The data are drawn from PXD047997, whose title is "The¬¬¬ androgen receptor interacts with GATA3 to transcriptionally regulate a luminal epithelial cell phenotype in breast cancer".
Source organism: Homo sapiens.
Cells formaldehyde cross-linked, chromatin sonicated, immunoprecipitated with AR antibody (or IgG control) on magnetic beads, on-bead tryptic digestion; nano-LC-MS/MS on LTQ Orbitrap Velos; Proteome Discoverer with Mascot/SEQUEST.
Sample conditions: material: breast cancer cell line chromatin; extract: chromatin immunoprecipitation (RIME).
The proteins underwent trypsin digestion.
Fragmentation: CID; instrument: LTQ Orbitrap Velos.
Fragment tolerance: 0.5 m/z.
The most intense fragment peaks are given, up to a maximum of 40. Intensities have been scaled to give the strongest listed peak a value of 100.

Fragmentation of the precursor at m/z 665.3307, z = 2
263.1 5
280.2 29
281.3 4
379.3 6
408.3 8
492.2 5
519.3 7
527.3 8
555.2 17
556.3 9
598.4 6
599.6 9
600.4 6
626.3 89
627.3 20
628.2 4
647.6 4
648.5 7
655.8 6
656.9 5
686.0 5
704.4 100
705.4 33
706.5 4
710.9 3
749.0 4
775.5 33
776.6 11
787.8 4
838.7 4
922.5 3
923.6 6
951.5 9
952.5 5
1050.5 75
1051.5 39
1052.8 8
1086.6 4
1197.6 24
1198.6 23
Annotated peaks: 280.2 y2 +FN, 379.3 y3 +V, 492.2 y4 +L, 704.4 y6 +PD, 775.5 y7 +A, 922.5 y8 +F, 1198.6 y10 +LY, 408.3 b3 +MLY, 555.2 b4 +F, 626.3 b5 +A, 951.5 b8 +PDL, 1050.5 b9 +V, 1197.6 b10 +F, 263.1 y2-NH3, 527.3 a4, 627.3 b5 iso1, 705.4 y6 iso1, 776.6 y7 iso1, 952.5 b8 iso1, 1051.5 b9 iso1
Suggested sequence: MLYFAPDLVFN (near certain, 99%)
Modifications: none; Molecular formula: C65H92N12O16S; Monoisotopic mass: 1328.6475 Da; Precursor error: -0.5 ppm; Matched intensity: 83%; Cleavages seen: 8 of 10; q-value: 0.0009; Protein match: Androgen receptor (AR, P10275); Protein positions: 762-772; Species: Homo sapiens; Observed mass: 1328.647 Da; Termini: one end was not made by the enzyme